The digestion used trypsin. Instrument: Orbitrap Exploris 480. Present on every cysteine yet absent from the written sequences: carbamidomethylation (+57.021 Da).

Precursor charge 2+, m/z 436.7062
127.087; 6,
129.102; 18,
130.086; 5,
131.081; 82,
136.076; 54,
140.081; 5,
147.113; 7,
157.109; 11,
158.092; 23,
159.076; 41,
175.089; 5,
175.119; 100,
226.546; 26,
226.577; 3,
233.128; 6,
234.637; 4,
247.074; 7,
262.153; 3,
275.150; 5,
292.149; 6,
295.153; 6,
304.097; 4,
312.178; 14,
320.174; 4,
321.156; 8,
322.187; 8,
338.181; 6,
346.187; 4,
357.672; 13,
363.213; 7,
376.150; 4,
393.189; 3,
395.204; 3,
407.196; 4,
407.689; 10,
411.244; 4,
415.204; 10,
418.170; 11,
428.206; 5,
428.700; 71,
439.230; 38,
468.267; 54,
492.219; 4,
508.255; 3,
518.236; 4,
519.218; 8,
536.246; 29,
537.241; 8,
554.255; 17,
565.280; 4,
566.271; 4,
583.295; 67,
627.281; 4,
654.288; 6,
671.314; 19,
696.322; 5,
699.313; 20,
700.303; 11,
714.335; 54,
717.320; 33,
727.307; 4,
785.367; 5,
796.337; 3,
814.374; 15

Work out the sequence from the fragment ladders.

For precursor m/z 436.7062 and charge 2+: neutral mass 871.398 Da.

y ions read from the C-terminal end; the starting point is water plus a proton (19.018):
y1 175.119: +156.101 = R
y2 312.178: +137.059 = H
y3 411.244: +99.066 = V
y4 468.267: +57.023 = G
y5 583.295: +115.028 = D
y6 714.335: +131.040 = M
y7 785.367: +71.032 = A
What remains between the final y ion and the whole peptide (MH+)? 87.04 = S

matched_peptide = SAMDGVHR; calculated_mass = 871.397 Da.

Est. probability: 99%
Matched peaks:
  131.081 a2+
  157.109 y1-H2O+
  158.092 y1-NH3+
  159.076 b2+
  175.119 y1+
  234.637 y4++
  247.074 internal-MD
  292.149 y5++
  295.153 y2-NH3+
  304.097 internal-MDG
  312.178 y2+
  357.672 y6++
  393.189 y7++
  411.244 y3+
  468.267 y4+
  565.280 y5-H2O+
  566.271 y5-NH3+
  583.295 y5+
  696.322 y6-H2O+
  714.335 y6+
  785.367 y7+